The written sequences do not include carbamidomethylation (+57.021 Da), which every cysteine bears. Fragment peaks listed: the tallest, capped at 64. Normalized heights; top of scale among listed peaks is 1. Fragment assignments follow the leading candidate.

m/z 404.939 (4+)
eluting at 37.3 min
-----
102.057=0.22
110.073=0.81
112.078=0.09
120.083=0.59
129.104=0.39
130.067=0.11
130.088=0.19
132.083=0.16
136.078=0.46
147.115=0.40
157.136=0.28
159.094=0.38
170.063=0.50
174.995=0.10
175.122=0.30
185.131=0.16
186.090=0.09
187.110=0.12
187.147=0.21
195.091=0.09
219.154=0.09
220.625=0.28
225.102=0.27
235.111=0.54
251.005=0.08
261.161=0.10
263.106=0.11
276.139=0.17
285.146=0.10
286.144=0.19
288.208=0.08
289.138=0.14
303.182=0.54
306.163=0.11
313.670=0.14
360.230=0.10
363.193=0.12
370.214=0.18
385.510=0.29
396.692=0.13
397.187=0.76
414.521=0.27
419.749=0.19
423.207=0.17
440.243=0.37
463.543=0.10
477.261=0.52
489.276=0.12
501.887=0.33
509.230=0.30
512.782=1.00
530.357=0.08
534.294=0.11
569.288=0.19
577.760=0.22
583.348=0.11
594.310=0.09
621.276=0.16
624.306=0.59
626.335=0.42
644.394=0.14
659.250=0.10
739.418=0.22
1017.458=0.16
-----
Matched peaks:
y(1) +R: 175.122
y(3) +GA: 303.182
y(4) +H: 440.243
y(4)²⁺: 220.625
y(5) +E: 569.288
y(5)²⁺: 285.146
y(7)²⁺ +FE: 423.207
y(9) +GD: 1017.458
y(9)²⁺: 509.230
y(10)²⁺ +H: 577.760
y(10)³⁺: 385.510
y(11)²⁺ +S: 621.276
y(11)³⁺: 414.521
y(12)³⁺ +F: 463.543
y(13)³⁺ +N[Deamidated]: 501.887
y(5)-H2O²⁺: 276.139
imm E: 102.057
imm H: 110.073
imm F: 120.083
Top hit: LN[Deamidated]FSHGDFEEHGAR
Reliability: 95%
Mods: deamidation on N2
Formula: C70H97N21O24
Calculated monoisotopic mass: 1615.7015 Da
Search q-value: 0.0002
Order not shown by the fragments: G6-D7, F8-E9, G12-A13

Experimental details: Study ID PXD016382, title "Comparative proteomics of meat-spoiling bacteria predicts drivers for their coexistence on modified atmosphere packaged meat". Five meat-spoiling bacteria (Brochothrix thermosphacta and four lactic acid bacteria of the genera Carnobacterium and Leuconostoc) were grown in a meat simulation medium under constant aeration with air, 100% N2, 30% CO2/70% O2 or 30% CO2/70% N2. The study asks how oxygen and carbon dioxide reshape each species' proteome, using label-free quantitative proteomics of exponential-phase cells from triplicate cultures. Experimental condition: material: bacterial cells; medium: meat simulation medium; time: exponential growth phase. Digest: trypsin. Which instrument and fragmentation? Q Exactive HF-X and HCD.